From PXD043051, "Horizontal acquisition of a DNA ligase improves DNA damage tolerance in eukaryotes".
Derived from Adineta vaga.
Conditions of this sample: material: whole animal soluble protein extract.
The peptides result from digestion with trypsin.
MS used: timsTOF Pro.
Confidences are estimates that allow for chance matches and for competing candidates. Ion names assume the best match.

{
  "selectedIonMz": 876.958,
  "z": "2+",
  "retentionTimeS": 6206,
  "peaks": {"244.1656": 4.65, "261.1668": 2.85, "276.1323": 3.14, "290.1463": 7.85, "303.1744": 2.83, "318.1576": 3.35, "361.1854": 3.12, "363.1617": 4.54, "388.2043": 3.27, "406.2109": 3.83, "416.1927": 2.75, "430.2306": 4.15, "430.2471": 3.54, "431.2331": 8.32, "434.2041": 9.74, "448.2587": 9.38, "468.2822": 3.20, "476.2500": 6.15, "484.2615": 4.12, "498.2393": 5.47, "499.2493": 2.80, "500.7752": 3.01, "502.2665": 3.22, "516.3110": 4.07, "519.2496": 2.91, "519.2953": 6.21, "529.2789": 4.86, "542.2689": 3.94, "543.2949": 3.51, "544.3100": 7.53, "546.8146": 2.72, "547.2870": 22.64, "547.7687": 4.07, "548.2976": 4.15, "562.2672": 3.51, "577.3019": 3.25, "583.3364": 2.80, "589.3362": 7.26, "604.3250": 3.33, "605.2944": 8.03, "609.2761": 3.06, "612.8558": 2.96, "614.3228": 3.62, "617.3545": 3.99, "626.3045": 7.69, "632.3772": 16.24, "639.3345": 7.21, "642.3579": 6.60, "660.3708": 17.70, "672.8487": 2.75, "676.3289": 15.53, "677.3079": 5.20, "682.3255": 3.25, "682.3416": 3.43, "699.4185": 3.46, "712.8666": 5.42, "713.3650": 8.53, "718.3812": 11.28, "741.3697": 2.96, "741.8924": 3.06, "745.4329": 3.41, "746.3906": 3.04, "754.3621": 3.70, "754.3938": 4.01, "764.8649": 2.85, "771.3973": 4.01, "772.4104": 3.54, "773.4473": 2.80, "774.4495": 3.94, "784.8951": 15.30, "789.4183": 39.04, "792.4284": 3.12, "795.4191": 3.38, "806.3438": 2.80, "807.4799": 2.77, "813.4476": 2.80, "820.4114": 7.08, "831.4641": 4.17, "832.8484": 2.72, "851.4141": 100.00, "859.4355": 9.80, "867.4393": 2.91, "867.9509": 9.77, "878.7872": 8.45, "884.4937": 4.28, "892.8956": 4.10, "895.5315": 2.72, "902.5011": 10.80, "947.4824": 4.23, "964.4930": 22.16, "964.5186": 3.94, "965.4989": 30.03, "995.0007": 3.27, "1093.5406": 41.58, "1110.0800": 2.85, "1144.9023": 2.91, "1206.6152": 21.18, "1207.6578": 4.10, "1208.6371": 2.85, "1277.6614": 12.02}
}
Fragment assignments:
290.1463	y_2 +DR
361.1854	y_3 +A
498.2393	y_4 +H
626.3045	y_5 +Q
754.3621	y_6 +Q
851.4141	y_7 +P
964.4930	y_8 +L
1093.5406	y_9 +E
1206.6152	y_10 +L
1277.6614	y_11 +A
639.3345	y_11 2+
712.8666	y_12 2+ +F
741.3697	y_13 2+ +G
784.8951	y_14 2+ +S
820.4114	y_15 2+ +A
476.2500	b_5
547.2870	b_6 +A
660.3708	b_7 +L
789.4183	b_8 +E
902.5011	b_9 +L
609.2761	y_5-NH3
947.4824	y_8-NH3
529.2789	b_6-H2O
642.3579	b_7-H2O
771.3973	b_8-H2O
884.4937	b_9-H2O
244.1656	a_3
448.2587	a_5
519.2953	a_6
632.3772	a_7
867.9509	precursor-H2O 2+
276.1323	int GFA
713.3650	y_12 2+ iso1
Sequence: LASGFALELPQQHADR
How sure: almost certain
Competing matches: nothing close
PTMs: none
Elemental formula: C77H121N23O24
Calculated mass: 1751.8955 Da
Explained intensity: 59%
Bonds covered: 14 of 15
Measured neutral mass: 1751.901 Da